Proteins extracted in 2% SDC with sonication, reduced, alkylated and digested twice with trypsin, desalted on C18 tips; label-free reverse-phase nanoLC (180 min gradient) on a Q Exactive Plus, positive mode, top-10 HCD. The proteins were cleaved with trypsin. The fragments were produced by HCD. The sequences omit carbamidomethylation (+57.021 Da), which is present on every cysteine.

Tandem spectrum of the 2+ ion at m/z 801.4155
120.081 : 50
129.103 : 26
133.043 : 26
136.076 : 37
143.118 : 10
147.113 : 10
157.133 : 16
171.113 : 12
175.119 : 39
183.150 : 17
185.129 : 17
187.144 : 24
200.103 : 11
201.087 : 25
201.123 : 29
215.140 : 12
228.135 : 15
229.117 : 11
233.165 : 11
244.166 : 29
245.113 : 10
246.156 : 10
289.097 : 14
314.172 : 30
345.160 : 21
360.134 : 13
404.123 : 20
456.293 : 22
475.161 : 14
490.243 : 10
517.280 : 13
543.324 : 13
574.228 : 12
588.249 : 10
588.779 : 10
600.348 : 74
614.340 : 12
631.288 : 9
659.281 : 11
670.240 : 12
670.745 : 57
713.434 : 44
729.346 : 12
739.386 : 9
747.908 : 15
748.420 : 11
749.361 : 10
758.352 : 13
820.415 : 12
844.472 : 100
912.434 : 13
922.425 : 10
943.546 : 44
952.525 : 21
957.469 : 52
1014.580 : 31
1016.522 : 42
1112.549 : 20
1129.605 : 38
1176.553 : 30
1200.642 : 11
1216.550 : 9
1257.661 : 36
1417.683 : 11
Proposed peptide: LACGADAVMIGSPIAR, 75% / IACGADAVMIGSPIAR, 25%
Leucine and isoleucine cannot be told apart here.
Observed mass: 1600.816 Da
Annotated peaks, assuming the first: y8 844.472, y6 600.348, y9 943.546, y7 713.434, y1 175.119, y11 1129.605, y13 1257.661, y10 1014.580, immonium C(cam) 133.043, y4 456.293, b3 345.160, internal CGAD 404.123, b2 185.129, a2 157.133, internal ACG 289.097, y5 543.324, b8 758.352, internal ACGA 360.134, b7 659.281, y12 1200.642, y14 1417.683, b6 588.249, y2 246.156, a7 631.288